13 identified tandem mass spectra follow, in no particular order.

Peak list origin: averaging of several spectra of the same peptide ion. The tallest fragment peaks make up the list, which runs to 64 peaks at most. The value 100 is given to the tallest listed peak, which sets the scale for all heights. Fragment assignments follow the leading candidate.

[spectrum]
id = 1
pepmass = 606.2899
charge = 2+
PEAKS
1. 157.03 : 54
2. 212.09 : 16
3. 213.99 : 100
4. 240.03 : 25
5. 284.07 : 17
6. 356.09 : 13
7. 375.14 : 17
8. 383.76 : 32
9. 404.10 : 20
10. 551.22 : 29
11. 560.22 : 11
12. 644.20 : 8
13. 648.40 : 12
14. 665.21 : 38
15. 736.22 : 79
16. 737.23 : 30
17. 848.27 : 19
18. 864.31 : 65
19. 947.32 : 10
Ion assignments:
| m/z | ion |
|---|---|
| 404.10 | y3 +EQK |
| 551.22 | y4 +F |
| 665.21 | y5 +N |
| 736.22 | y6 +A |
| 864.31 | y7 +Q |
| 644.20 | b6-NH3 |
| 737.23 | y6 iso1 |
Match: TM(+15.99)VQANFEQK
Chance of being right: 0.99
Modified residues: oxidation on M2

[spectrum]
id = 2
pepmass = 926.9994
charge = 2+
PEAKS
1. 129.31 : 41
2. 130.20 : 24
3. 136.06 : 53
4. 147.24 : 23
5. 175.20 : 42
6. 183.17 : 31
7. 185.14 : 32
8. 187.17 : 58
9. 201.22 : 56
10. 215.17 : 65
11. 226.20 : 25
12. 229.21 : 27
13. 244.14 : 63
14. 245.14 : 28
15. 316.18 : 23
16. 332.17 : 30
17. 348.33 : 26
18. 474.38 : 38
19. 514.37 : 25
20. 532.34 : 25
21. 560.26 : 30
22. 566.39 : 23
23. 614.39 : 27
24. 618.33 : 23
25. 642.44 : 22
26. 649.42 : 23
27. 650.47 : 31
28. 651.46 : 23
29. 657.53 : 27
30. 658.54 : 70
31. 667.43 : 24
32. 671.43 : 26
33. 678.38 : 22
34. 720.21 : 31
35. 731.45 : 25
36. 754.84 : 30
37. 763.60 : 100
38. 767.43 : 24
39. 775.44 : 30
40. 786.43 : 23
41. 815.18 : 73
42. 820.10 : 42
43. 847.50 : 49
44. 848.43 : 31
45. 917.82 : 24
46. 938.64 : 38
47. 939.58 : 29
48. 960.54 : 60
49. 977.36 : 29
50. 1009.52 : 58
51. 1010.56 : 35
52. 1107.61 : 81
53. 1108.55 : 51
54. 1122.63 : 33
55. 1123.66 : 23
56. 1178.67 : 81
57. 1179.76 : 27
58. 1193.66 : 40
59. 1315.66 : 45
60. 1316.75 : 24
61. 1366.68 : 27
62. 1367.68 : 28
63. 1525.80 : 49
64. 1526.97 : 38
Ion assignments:
| m/z | ion |
|---|---|
| 175.20 | y1 +R |
| 474.38 | y4 +AVE |
| 847.50 | y8 |
| 960.54 | y9 +L |
| 1107.61 | y10 +F |
| 1178.67 | y11 +A |
| 1315.66 | y12 +H |
| 658.54 | y12 2+ |
| 1525.80 | y14 +PL |
| 763.60 | y14 2+ |
| 820.10 | y15 2+ +L |
| 215.17 | b2 +TL |
| 532.34 | b10 2+ |
| 775.44 | b15 2+ |
| 649.42 | y12-H2O 2+ |
| 657.53 | b6-H2O |
| 187.17 | a2 |
| 917.82 | parent-H2O 2+ |
| 848.43 | y8 iso1 |
| 1108.55 | y10 iso1 |
| 1179.76 | y11 iso1 |
| 1316.75 | y12 iso1 |
| 1526.97 | y14 iso1 |
Match: TLLPLHAFLGNSDAVER
Chance of being right: 0.99
Modified residues: none

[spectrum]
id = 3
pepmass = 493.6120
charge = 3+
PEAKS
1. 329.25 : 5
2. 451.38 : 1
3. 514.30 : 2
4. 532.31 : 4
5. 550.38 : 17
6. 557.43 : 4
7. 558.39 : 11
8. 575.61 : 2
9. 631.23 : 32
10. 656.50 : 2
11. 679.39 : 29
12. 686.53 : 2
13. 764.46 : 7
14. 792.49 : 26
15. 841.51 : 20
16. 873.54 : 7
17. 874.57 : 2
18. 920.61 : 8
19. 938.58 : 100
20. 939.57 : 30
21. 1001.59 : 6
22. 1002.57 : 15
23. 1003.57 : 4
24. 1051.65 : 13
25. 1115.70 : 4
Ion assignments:
| m/z | ion |
|---|---|
| 841.51 | y7 |
| 938.58 | y8 +P |
| 1051.65 | y9 +I |
| 329.25 | b3 +TVQ |
| 874.57 | b8 |
| 686.53 | y6-H2O |
| 920.61 | y8-H2O |
| 939.57 | y8 iso1 |
Match: TVQVIPHVTDEIK
Chance of being right: 0.90
Modified residues: none

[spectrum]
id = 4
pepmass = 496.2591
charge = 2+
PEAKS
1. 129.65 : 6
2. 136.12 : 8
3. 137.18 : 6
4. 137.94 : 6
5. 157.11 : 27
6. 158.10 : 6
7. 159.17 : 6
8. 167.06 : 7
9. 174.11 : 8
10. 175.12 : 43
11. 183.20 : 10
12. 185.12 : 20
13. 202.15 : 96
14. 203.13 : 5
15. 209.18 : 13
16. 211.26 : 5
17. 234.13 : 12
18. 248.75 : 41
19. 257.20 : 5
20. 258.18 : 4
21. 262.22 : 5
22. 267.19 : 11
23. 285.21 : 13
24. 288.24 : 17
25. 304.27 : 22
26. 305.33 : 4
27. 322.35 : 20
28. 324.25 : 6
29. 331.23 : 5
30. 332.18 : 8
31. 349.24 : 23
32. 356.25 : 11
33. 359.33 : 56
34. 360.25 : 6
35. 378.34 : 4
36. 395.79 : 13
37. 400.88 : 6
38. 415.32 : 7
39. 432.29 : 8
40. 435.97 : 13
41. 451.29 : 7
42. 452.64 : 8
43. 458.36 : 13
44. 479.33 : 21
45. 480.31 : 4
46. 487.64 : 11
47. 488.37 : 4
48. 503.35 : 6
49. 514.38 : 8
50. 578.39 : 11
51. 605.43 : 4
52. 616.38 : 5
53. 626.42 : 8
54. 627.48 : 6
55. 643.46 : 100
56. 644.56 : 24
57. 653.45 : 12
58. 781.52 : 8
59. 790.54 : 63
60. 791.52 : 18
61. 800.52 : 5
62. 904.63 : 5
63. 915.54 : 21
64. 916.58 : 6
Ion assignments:
| m/z | ion |
|---|---|
| 175.12 | y1 +R |
| 288.24 | y2 +I |
| 359.33 | y3 +A |
| 248.75 | y4 2+ +H |
| 643.46 | y5 +F |
| 322.35 | y5 2+ |
| 790.54 | y6 +F |
| 395.79 | y6 2+ |
| 904.63 | y7 +N |
| 202.15 | b2 +SN |
| 349.24 | b3 +F |
| 157.11 | y1-H2O |
| 626.42 | y5-NH3 |
| 185.12 | b2-NH3 |
| 331.23 | b3-H2O |
| 332.18 | b3-NH3 |
| 616.38 | b5-NH3 |
| 800.52 | b7-NH3 |
| 174.11 | a2 |
| 605.43 | a5 |
| 479.33 | y4-NH3 or b4-NH3 |
| 487.64 | parent-H2O 2+ |
| 360.25 | y3 iso1 |
| 644.56 | y5 iso1 |
| 791.52 | y6 iso1 |
Match: SNFFHAIR
Chance of being right: 0.99
Modified residues: none

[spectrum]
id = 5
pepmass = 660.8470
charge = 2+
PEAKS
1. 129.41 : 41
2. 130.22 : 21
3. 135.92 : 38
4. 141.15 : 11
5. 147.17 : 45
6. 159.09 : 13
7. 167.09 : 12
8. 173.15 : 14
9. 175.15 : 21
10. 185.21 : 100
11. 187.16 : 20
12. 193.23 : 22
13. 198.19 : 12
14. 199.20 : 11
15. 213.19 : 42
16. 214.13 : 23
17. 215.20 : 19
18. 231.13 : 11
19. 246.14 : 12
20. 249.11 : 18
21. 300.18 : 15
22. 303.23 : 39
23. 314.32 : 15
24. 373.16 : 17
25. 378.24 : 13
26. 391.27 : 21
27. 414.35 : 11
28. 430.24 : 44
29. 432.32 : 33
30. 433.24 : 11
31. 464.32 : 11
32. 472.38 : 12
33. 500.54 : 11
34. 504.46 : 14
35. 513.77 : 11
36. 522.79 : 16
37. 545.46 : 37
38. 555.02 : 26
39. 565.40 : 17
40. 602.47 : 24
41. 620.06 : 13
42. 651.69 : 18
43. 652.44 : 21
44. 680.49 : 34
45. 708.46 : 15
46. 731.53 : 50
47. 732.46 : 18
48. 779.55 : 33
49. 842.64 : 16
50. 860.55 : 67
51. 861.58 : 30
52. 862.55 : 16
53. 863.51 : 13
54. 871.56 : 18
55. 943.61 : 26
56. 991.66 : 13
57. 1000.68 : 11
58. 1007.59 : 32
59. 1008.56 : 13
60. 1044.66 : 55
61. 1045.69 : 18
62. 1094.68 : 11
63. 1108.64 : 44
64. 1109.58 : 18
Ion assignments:
| m/z | ion |
|---|---|
| 147.17 | y1 +K |
| 246.14 | y2 +V |
| 303.23 | y3 +G |
| 432.32 | y4 +E |
| 545.46 | y5 +I |
| 731.53 | y6 +W |
| 860.55 | y7 +E |
| 1007.59 | y8 +M(+15.99) |
| 504.46 | y8 2+ |
| 1108.64 | y9 +T |
| 555.02 | y9 2+ |
| 213.19 | b2 +VL |
| 314.32 | b3 +T |
| 414.35 | y4-H2O |
| 871.56 | b7-H2O |
| 185.21 | a2 |
| 159.09 | W immonium |
| 433.24 | y4 iso1 |
| 732.46 | y6 iso1 |
| 861.58 | y7 iso1 |
| 1008.56 | y8 iso1 |
| 1109.58 | y9 iso1 |
Match: VLTM(+15.99)EWIEGVK
Chance of being right: 0.99
Modified residues: oxidation on M4

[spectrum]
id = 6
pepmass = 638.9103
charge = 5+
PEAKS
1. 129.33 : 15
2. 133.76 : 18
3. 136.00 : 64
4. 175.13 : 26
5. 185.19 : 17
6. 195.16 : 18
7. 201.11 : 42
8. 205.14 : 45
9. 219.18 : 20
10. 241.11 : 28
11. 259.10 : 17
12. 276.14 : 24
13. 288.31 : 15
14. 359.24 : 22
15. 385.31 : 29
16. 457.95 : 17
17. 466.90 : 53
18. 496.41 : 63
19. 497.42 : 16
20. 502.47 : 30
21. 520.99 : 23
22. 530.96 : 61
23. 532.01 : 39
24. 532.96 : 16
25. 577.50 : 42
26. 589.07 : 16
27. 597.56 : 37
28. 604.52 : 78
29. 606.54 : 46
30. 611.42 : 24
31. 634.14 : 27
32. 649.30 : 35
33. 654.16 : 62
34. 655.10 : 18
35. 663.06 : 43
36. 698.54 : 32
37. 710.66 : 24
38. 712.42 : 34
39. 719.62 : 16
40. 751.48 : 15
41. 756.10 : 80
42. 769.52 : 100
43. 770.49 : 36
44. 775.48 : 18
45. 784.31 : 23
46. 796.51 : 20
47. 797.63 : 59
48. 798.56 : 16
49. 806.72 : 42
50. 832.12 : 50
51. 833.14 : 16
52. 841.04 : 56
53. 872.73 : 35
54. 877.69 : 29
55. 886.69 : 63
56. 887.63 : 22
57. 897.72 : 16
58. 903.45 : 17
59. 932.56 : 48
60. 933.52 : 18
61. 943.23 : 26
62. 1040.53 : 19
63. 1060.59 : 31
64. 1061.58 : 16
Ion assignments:
| m/z | ion |
|---|---|
| 175.13 | y1 +R |
| 359.24 | y3 +AI |
| 496.41 | y4 +H |
| 611.42 | y5 +D |
| 712.42 | y6 +T |
| 769.52 | y7 +G |
| 932.56 | y8 +Y |
| 466.90 | y8 2+ |
| 502.47 | y9 2+ +A |
| 1060.59 | y10 +G |
| 530.96 | y10 2+ |
| 654.16 | y12 2+ +VF |
| 710.66 | y13 2+ +L |
| 841.04 | y15 2+ +TC(+57.02) |
| 903.45 | b9 |
| 1040.53 | b10 +H |
| 520.99 | b10 2+ |
| 577.50 | b11 2+ +L |
| 634.14 | b12 2+ +I |
| 698.54 | b13 2+ +E |
| 756.10 | b14 2+ +D |
| 806.72 | b15 2+ +T |
| 886.69 | b16 2+ +C(+57.02) |
| 943.23 | b17 2+ +L |
| 751.48 | y7-H2O |
| 877.69 | b16-H2O 2+ |
| 288.31 | y2 or b3 |
| 385.31 | b4-H2O or y7 2+ |
| 136.00 | Y immonium |
| 497.42 | y4 iso1 |
| 770.49 | y7 iso1 |
| 933.52 | y8 iso1 |
| 1061.58 | y10 iso1 |
Match: TSVDAASRDHLIEDTC(+57.02)LVFGAYGTDHAIR
Chance of being right: 0.98
Modified residues: carbamidomethylation on C16

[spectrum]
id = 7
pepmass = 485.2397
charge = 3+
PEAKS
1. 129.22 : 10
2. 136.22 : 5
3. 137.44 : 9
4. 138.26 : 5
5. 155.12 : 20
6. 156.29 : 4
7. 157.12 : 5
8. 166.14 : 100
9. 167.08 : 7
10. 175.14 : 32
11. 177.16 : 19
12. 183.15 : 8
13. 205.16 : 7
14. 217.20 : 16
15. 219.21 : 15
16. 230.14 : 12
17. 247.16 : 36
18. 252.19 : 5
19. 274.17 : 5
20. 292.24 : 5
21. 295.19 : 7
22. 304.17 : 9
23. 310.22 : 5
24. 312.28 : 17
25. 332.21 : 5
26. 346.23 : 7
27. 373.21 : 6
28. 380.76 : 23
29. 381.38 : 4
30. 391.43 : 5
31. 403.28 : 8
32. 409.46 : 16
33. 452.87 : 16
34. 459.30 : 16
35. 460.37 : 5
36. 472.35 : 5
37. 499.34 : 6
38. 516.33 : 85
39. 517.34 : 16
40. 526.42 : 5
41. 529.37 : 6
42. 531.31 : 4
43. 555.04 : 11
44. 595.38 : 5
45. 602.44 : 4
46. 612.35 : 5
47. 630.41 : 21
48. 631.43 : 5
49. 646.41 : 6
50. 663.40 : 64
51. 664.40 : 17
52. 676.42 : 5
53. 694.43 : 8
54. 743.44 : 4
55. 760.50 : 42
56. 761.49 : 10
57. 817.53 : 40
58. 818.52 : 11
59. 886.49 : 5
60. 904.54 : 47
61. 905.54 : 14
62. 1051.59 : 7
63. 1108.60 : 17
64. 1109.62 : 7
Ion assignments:
| m/z | ion |
|---|---|
| 175.14 | y1 +R |
| 312.28 | y2 +H |
| 459.30 | y3 +F |
| 516.33 | y4 +G |
| 663.40 | y5 +F |
| 332.21 | y5 2+ |
| 760.50 | y6 +P |
| 380.76 | y6 2+ |
| 817.53 | y7 +G |
| 409.46 | y7 2+ |
| 904.54 | y8 +S |
| 452.87 | y8 2+ |
| 1051.59 | y9 +F |
| 526.42 | y9 2+ |
| 1108.60 | y10 +G |
| 555.04 | y10 2+ |
| 247.16 | b2 +VM(+15.99) |
| 346.23 | b3 +V |
| 403.28 | b4 +G |
| 694.43 | b7 +FSG |
| 295.19 | y2-NH3 |
| 499.34 | y4-NH3 |
| 646.41 | y5-NH3 |
| 743.44 | y6-NH3 |
| 886.49 | y8-H2O |
| 595.38 | y11-H2O 2+ |
| 310.22 | b6-H2O 2+ |
| 676.42 | b7-H2O |
| 219.21 | a2 |
| 230.14 | y3 2+ or b2-NH3 |
| 460.37 | y3 iso1 |
| 517.34 | y4 iso1 |
| 664.40 | y5 iso1 |
| 761.49 | y6 iso1 |
| 818.52 | y7 iso1 |
| 905.54 | y8 iso1 |
| 1109.62 | y10 iso1 |
Match: VM(+15.99)VGFSGPFGFHR
Chance of being right: 0.99
Modified residues: oxidation on M2

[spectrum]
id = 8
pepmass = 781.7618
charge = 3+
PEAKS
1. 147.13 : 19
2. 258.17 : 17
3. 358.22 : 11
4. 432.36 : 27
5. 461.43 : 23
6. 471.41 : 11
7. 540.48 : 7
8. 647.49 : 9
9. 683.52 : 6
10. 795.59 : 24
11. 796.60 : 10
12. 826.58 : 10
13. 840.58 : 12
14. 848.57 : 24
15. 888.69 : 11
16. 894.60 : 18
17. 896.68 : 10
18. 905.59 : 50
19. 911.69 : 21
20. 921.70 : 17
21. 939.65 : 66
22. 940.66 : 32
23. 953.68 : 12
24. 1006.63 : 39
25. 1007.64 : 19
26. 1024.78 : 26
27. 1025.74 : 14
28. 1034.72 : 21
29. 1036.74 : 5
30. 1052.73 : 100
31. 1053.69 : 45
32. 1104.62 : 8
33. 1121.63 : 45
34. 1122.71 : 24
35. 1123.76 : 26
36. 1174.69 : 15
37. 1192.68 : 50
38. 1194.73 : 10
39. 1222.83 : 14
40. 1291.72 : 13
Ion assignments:
| m/z | ion |
|---|---|
| 147.13 | y1 +K |
| 432.36 | y3 +WV |
| 848.57 | y7 |
| 905.59 | y8 +G |
| 1006.63 | y9 +T |
| 1121.63 | y10 +D |
| 1192.68 | y11 +A |
| 1291.72 | y12 +V |
| 258.17 | b3 +VGT |
| 826.58 | b8 |
| 939.65 | b9 +L |
| 1052.73 | b10 +L |
| 1222.83 | b12 +VA |
| 1104.62 | y10-NH3 |
| 1174.69 | y11-H2O |
| 921.70 | b9-H2O |
| 840.58 | b17-H2O 2+ |
| 911.69 | a9 |
| 1024.78 | a10 |
| 1034.72 | b10-H2O or y19-H2O 2+ |
| 940.66 | b9 iso1 |
| 1007.64 | y9 iso1 |
| 1053.69 | b10 iso1 |
Match: VGTPARPFLLVADTGSDLTWVK
Chance of being right: 0.99
Modified residues: none

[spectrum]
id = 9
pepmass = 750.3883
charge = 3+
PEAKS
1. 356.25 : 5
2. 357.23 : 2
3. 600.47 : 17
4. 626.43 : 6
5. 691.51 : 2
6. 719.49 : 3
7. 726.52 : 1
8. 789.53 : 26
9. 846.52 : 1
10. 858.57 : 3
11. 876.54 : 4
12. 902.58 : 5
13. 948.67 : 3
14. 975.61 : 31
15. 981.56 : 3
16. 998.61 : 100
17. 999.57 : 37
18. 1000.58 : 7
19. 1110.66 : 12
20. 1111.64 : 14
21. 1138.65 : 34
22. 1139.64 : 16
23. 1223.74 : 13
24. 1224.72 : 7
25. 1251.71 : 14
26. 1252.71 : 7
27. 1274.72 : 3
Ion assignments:
| m/z | ion |
|---|---|
| 600.47 | y5 |
| 998.61 | y8 +PWD |
| 1111.64 | y9 +I |
| 1274.72 | y10 +Y |
| 789.53 | b7 |
| 975.61 | b8 +W |
| 1138.65 | b9 +Y |
| 1251.71 | b10 +I |
| 626.43 | b10 2+ |
| 981.56 | y8-NH3 |
| 1110.66 | a9 |
| 1223.74 | a10 |
| 999.57 | y8 iso1 |
| 1139.64 | b9 iso1 |
| 1252.71 | b10 iso1 |
Match: TRDFVVAWYIPWDNIPTR
Chance of being right: 0.90
Modified residues: none

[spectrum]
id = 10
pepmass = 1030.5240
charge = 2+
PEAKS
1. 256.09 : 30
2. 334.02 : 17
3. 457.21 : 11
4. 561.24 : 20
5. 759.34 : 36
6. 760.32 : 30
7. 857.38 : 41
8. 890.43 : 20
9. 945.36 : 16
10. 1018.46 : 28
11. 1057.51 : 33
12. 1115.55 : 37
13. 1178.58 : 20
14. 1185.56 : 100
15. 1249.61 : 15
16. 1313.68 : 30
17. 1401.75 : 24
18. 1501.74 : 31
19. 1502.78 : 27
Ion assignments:
| m/z | ion |
|---|---|
| 857.38 | y7 |
| 1057.51 | y9 +SL |
| 1185.56 | y11 +AG |
| 1313.68 | y12 +Q |
| 1501.74 | y14 +TS |
| 1502.78 | y14 iso1 |
Match: SVVGSETSQAGSLVAFDHLR
Chance of being right: 0.90
Modified residues: none

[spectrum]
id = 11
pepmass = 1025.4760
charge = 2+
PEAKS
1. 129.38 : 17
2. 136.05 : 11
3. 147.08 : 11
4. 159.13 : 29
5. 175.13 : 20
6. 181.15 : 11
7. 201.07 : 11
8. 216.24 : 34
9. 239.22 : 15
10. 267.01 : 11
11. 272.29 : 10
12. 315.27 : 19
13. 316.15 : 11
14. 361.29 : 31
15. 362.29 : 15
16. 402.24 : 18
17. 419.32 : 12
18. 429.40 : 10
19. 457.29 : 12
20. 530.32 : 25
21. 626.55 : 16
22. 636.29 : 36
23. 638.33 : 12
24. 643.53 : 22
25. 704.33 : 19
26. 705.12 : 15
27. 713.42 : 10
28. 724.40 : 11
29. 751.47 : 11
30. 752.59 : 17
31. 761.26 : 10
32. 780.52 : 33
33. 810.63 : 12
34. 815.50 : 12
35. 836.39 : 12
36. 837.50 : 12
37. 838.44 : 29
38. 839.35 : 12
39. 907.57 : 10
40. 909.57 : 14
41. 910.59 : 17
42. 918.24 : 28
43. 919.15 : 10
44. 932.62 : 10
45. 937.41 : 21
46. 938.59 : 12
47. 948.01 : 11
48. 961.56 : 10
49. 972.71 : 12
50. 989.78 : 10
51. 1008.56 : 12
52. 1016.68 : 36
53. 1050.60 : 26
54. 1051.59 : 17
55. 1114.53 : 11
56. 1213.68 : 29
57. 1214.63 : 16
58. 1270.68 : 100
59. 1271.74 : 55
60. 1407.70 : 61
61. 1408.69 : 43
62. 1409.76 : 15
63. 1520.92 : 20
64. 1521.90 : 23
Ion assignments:
| m/z | ion |
|---|---|
| 175.13 | y1 +R |
| 361.29 | y3 +SV |
| 636.29 | y5 +C(+57.02)D |
| 751.47 | y6 +D |
| 838.44 | y7 +S |
| 937.41 | y8 +V |
| 1050.60 | y9 +I |
| 1213.68 | y10 +Y |
| 1270.68 | y11 +G |
| 1407.70 | y12 +H |
| 704.33 | y12 2+ |
| 1520.92 | y13 +L |
| 918.24 | y15 2+ +WQ |
| 216.24 | b2 +SQ |
| 402.24 | b3 +W |
| 530.32 | b4 +Q |
| 643.53 | b5 +L |
| 780.52 | b6 +H |
| 837.50 | b7 +G |
| 1016.68 | parent-H2O 2+ |
| 136.05 | Y immonium |
| 159.13 | W immonium |
| 839.35 | y7 iso1 |
| 938.59 | y8 iso1 |
| 1051.59 | y9 iso1 |
| 1214.63 | y10 iso1 |
| 1271.74 | y11 iso1 |
| 1408.69 | y12 iso1 |
| 1521.90 | y13 iso1 |
Match: SQWQLHGYIVSDC(+57.02)DSVR
Chance of being right: 0.99
Modified residues: carbamidomethylation on C13

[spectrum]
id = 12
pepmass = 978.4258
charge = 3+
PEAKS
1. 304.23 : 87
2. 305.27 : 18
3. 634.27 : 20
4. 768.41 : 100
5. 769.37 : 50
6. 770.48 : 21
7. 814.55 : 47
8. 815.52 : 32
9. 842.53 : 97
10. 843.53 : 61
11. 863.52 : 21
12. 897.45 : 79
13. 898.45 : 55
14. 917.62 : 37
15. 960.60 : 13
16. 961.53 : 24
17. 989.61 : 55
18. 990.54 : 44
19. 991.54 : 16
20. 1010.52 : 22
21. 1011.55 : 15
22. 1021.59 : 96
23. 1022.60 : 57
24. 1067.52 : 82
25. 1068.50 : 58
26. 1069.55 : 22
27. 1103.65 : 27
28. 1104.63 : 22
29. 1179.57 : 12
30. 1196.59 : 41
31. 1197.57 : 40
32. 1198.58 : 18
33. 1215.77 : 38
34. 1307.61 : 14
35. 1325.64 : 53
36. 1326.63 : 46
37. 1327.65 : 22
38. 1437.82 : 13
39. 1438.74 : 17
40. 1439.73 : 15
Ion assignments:
| m/z | ion |
|---|---|
| 304.23 | y2 +ER |
| 768.41 | y6 |
| 897.45 | y7 +E |
| 1010.52 | y8 +I |
| 1067.52 | y9 +G |
| 1196.59 | y10 +E |
| 1325.64 | y11 +E |
| 1438.74 | y12 +I |
| 842.53 | b8 |
| 989.61 | b9 +F |
| 1179.57 | y10-NH3 |
| 1307.61 | y11-H2O |
| 814.55 | a8 |
| 961.53 | a9 |
| 769.37 | y6 iso1 |
| 843.53 | b8 iso1 |
| 898.45 | y7 iso1 |
| 990.54 | b9 iso1 |
| 1011.55 | y8 iso1 |
| 1068.50 | y9 iso1 |
| 1326.63 | y11 iso1 |
| 1439.73 | y12 iso1 |
Match: RTESSAPIFN(+0.98)M(+15.99)EDIEEGIEGYEDER
Chance of being right: 0.90
Modified residues: deamidation on N10 and oxidation on M11

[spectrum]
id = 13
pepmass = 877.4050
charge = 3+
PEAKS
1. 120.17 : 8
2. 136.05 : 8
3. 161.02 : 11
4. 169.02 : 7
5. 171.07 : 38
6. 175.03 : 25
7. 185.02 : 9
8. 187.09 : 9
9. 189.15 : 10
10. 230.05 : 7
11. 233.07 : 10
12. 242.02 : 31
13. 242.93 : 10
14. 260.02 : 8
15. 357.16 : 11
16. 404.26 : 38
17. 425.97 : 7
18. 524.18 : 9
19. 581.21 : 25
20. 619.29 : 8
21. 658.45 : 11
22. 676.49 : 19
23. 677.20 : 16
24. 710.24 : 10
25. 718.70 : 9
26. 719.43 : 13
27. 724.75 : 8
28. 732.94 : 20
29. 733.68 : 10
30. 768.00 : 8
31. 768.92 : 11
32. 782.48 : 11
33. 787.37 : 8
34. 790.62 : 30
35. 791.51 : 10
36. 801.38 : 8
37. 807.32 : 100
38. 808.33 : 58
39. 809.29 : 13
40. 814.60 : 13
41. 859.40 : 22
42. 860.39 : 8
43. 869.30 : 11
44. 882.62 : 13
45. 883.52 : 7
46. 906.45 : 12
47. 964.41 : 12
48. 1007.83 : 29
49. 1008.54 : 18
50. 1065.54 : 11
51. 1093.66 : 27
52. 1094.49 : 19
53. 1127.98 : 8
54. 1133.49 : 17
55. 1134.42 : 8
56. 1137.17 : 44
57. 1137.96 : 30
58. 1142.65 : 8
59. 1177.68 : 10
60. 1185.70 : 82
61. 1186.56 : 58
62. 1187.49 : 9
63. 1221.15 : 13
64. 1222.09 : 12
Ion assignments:
| m/z | ion |
|---|---|
| 175.03 | y1 +R |
| 524.18 | y4 +YAD |
| 581.21 | y5 +G |
| 710.24 | y6 +E |
| 807.32 | y7 +P |
| 404.26 | y7 2+ |
| 906.45 | y8 +V |
| 801.38 | y14 2+ |
| 964.41 | y16 2+ +YY |
| 1007.83 | y17 2+ +S |
| 1065.54 | y18 2+ +D |
| 1137.17 | y20 2+ +SG |
| 189.15 | b2 +TS |
| 260.02 | b3 +A |
| 357.16 | b4 +P |
| 171.07 | b2-H2O |
| 242.02 | b3-H2O |
| 425.97 | b5-H2O |
| 161.02 | a2 |
| 1185.70 | b11 or y21 2+ |
| 136.05 | Y immonium |
| 808.33 | y7 iso1 |
Match: TSAPSGDSYYRPVDN(+0.98)LVPEGYADR
Chance of being right: 0.99
Modified residues: deamidation on N15

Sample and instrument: Organism of origin: Zea mays. How were the ions fragmented? By HCD. Fragment m/z values are accurate only to about 0.5.